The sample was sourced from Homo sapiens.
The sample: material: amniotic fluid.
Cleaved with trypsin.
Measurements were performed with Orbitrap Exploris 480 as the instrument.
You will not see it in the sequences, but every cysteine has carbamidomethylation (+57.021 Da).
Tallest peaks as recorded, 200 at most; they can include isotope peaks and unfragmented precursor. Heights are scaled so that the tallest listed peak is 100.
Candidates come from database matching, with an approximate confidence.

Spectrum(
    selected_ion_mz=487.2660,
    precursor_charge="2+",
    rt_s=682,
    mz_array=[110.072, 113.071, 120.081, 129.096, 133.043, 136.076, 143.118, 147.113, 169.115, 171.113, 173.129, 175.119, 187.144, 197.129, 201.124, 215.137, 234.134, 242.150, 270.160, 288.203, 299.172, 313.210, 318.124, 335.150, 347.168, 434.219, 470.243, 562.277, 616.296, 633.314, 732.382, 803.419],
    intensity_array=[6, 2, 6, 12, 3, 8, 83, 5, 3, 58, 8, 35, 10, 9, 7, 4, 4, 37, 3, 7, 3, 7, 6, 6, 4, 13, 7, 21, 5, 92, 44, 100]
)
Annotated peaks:
y1	175.119
y2	335.150
y3	434.219
y4	562.277
y5	633.314
y6	732.382
y7	803.419
b2	171.113
b3	242.150
y2-NH3	318.124
a2	143.118
internal VAQ	299.172
immonium C(cam)	133.043
Peptide candidates:
* AVAVAQVCR	0.99
Modified residues: only the fixed ones | Molecular formula: C40H72N14O12S | Theoretical neutral mass: 972.5175 Da | Matched intensity: 81% | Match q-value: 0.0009 | Neutral mass: 972.517 Da | Residues the ladder does not order: A1-V2